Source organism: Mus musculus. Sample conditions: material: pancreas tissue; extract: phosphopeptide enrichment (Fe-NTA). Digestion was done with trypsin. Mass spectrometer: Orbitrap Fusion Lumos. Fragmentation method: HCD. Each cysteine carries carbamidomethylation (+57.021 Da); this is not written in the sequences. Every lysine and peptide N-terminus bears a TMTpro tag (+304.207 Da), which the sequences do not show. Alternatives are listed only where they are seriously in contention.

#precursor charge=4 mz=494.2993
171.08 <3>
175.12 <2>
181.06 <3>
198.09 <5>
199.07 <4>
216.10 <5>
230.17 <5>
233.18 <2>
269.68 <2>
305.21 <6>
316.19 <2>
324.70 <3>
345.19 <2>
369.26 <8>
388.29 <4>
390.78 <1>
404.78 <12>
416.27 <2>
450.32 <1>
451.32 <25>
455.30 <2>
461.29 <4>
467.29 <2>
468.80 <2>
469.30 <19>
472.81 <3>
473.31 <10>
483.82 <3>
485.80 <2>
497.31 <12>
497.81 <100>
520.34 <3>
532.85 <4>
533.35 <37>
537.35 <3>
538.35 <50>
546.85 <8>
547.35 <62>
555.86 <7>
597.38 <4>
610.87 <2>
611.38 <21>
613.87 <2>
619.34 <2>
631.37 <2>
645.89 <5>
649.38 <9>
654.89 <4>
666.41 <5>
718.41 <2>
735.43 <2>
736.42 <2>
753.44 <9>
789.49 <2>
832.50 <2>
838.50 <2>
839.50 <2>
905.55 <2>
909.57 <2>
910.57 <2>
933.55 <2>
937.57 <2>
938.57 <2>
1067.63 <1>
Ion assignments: y1+ = 451.32 | y2+ = 538.35 | y2++ = 269.68 | y3+ = 666.41 | y4+ = 753.44 | y9++ = 619.34 | b1++ = 369.26 | b2++ = 404.78 | b3++ = 469.30 | b4++ = 497.81 | b5++ = 547.35 | b6++ = 611.38 | b7++ = 654.89 | y2-H2O+ = 520.34 | y3-NH3+ = 649.38 | y3-H2O++ = 324.70 | y4-H2O+ = 735.43 | y4-NH3+ = 736.42 | b7-H2O++ = 645.89 | int. QS-H2O = 198.09 | int. QS = 216.10 | whole tag = 305.21
Call: KAEGVQSQSK, almost certain, 99%
Modifications: only the fixed ones; Formula: C67[13C]21H151N17[15N]6O26; Precursor error: -2.3 ppm; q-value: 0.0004; From protein: Ribosome-binding protein 1 (Rrbp1, Q99PL5); Order not shown by the fragments: none